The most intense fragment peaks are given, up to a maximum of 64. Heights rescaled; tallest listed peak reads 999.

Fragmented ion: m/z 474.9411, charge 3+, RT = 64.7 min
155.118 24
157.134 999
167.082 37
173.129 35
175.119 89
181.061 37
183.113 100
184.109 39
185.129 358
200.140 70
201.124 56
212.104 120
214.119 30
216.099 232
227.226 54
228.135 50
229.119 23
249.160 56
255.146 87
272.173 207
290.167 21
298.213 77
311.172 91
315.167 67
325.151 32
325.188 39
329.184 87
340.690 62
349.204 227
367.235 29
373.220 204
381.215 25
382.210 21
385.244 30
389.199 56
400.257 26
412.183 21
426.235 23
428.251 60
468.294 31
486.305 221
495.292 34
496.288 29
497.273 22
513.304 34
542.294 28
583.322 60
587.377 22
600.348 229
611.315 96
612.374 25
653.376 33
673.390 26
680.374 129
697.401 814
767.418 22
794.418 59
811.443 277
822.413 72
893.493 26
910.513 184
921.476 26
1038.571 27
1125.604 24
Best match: AILSQVNPNLTPR
Assignment confidence: secure
Modified residues: none
Theoretical neutral mass: 1421.7991 Da
Protein: ZAR1-like protein (zar1l, E5LCR6)
Position in protein: 59-71
Protein's organism: Danio rerio
Precursor neutral mass: 1421.801 Da
Order taken from the database: A1-I2
Explained peaks: y1 = 175.119, y2 = 272.173, y3 = 373.220, y4 = 486.305, y5 = 600.348, y6 = 697.401, y6++ = 349.204, y7 = 811.443, y8 = 910.513, y9 = 1038.571, y10 = 1125.604, b2 = 185.129, b3 = 298.213, b4 = 385.244, b5 = 513.304, b6 = 612.374, y2-NH3 = 255.146, y4-H2O = 468.294, y5-NH3 = 583.322, y6-NH3 = 680.374, y6-NH3++ = 340.690, y7-NH3 = 794.418, y8-NH3 = 893.493, b4-H2O = 367.235, b5-H2O = 495.292, a2 = 157.134, int. LS-CO = 173.129, int. LS-H2O = 183.113, int. NP-CO = 184.109, int. QV-CO = 200.140, int. LS = 201.124, int. NP = 212.104, int. VN = 214.119, int. SQ = 216.099, int. QV = 228.135, int. VNP = 311.172, int. SQV = 315.167, int. PNL = 325.188, int. LSQ = 329.184, int. PNLT = 426.235, int. LSQV = 428.251

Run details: The sample was sourced from Danio rerio. Anti-GFP agarose immunoprecipitation from oocyte or embryo lysates, on-bead tryptic digestion; nanoLC (PepMap C18, 120 min gradient) on Orbitrap Exploris 480 or Orbitrap Eclipse with FAIMS, data-dependent acquisition. Cleavage enzyme: trypsin. Acquired with HCD fragmentation.